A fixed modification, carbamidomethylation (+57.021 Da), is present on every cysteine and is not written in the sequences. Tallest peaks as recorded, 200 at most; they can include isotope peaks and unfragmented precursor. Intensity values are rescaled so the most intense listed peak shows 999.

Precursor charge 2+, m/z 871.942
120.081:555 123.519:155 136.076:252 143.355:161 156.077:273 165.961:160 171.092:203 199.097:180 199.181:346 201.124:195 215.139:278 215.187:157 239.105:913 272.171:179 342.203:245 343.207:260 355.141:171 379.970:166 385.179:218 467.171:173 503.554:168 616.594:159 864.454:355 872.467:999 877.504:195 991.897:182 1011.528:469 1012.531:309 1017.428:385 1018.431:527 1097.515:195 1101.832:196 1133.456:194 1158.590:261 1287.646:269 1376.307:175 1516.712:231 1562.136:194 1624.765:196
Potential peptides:
1. LLNDEFFTSGYIPAR (0.90)
Theoretical neutral mass: 1741.8675 Da | Bond coverage: 6 of 14 | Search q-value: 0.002 | Protein: Serine/threonine-protein kinase PLK1 (PLK1, P53350) | Neutral mass: 1741.869 Da | Termini: one end was not made by the enzyme | Residues whose order the peaks leave open: N3-D4, T8-I12, P13-R15
Assignments: y3 343.207; y8 864.454; y9 1011.528; y10 1158.590; y11 1287.646; y13 1516.712; a2 199.181; F immonium 120.081; Y immonium 136.076; y9 M+1 1012.531

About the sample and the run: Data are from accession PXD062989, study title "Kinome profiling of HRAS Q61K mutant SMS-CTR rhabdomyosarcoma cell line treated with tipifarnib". Sample from Homo sapiens. Experimental condition: strain: SMS-CTR; material: rhabdomyosarcoma cell line; genotype: HRAS Q61K mutant; extract: multiplexed kinase inhibitor bead enrichment. Protease for the digest: trypsin. For these measurements the instrument was Q Exactive HF and fragmentation was done by HCD.